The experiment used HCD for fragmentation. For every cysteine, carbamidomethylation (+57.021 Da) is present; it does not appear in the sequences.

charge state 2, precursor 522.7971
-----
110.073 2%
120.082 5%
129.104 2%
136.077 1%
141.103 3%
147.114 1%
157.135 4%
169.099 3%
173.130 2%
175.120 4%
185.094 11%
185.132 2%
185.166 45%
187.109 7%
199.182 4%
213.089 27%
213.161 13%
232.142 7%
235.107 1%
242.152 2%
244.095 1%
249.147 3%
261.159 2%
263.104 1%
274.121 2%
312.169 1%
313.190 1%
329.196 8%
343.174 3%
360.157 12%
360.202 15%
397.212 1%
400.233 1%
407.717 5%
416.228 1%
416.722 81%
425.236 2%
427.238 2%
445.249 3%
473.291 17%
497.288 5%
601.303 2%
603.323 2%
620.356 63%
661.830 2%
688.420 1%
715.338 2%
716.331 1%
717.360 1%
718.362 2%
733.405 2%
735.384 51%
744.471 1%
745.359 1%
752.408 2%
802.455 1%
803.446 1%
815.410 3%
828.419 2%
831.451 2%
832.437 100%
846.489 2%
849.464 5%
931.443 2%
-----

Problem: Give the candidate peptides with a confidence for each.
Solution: VLPDFLQGR
Estimated probability: 99%

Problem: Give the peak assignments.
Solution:
* 120.082 = imm F
* 175.120 = y1
* 185.094 = int PD-CO
* 185.166 = a2
* 213.089 = int PD
* 213.161 = b2
* 232.142 = y2
* 235.107 = int DF-CO
* 242.152 = int LQ
* 263.104 = int DF
* 343.174 = y3-NH3
* 360.157 = int PDF
* 360.202 = y3
* 407.717 = y7-H2O^2
* 416.722 = y7^2
* 473.291 = y4
* 601.303 = int PDFLQ
* 603.323 = y5-NH3
* 620.356 = y5
* 718.362 = y6-NH3
* 735.384 = y6
* 815.410 = y7-NH3
* 832.437 = y7

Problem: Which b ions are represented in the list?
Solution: b2.

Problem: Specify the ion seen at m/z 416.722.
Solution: m/z 416.722 is y7^2: the last 7 residues (PDFLQGR), charge 2+.